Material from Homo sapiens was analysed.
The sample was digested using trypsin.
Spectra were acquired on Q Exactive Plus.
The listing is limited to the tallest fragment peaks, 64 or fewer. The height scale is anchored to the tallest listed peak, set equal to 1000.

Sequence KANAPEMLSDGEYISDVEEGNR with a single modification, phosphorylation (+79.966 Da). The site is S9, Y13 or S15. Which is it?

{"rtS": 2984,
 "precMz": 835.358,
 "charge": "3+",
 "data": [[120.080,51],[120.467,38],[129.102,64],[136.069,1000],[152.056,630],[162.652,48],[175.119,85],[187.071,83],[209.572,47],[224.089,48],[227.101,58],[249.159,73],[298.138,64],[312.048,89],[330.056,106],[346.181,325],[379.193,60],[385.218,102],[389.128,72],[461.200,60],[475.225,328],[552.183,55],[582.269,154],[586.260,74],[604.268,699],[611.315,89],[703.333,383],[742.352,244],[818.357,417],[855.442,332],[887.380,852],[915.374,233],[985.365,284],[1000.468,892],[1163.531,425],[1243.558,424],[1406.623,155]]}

Site = S15; peptide = KANAPEMLSDGEYIS(+79.97)DVEEGNR. Evidence: y8 at 985.365 and b13 at 1406.623. Fits S15. Does not fit Y13. y8 at 985.365, b12 at 1243.558 and b13 at 1406.623: consistent with S15, not with S9.

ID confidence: confident, 99%
Marked peaks: 175.12 is y1; 187.07 is int GE; 227.10 is int PE; 298.14 is int APE; 346.18 is y3; 385.22 is b4; 389.13 is int SDGE; 475.23 is y4; 582.27 is y10-H3PO4++; 586.26 is y5-H2O; 604.27 is y5; 611.32 is b6; 703.33 is y6; 742.35 is b7; 818.36 is y7; 855.44 is b8; 887.38 is y8-H3PO4; 985.37 is y8; 1000.47 is y9-H3PO4; 1163.53 is y10-H3PO4; 1243.56 is b12; 1406.62 is b13